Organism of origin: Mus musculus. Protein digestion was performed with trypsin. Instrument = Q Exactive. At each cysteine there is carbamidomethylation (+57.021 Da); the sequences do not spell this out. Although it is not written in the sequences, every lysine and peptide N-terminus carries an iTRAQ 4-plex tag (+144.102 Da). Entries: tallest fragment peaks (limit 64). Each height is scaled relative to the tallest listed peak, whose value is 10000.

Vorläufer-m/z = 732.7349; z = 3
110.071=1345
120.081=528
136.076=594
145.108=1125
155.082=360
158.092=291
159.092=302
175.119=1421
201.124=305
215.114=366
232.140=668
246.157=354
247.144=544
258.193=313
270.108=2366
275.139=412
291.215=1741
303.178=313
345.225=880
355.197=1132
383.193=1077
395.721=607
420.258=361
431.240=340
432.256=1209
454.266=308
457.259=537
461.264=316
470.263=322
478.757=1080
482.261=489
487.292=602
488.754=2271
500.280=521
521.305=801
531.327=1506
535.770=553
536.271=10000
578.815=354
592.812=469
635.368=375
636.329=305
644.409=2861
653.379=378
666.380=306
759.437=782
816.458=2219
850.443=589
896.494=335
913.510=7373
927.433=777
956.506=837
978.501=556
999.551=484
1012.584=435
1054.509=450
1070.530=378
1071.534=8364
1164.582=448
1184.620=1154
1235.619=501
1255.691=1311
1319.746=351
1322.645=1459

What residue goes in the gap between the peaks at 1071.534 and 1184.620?
Difference 113.086, in line with leucine or isoleucine (L/I) (residue mass 113.084).

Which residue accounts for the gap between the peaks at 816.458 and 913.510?
It works out to 97.052, which fits proline (P) (residue mass 97.053).

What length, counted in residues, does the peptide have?
Length: 19 residues.

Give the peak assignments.
- 175.12: y1
- 232.14: y2
- 345.23: y3
- 432.26: y4
- 531.33: y5
- 644.41: y6
- 759.44: y7
- 816.46: y8
- 913.51: y9
- 457.26: y9^2
- 1012.58: y10
- 487.29: b2
- 956.51: b7
- 478.76: b7^2
- 1071.53: b8
- 536.27: b8^2
- 1184.62: b9
- 592.81: b9^2
- 158.09: y1-NH3
- 215.11: y2-NH3
- 470.26: b2-NH3
- 666.38: b4-NH3
- 1054.51: b8-NH3
- 155.08: PG internal
- 201.12: SI internal
- 270.11: PGD internal
- 355.20: PVAS internal
- 383.19: PGDI internal
- 482.26: PGDIV internal
- 159.09: immonium W
- 145.11: whole tag

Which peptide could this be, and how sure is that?
WRPVASDDIVPGDIVSIGR (prob. 99%)

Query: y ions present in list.
y1, y2, y3, y4, y5, y6, y7, y8, y9 and y10.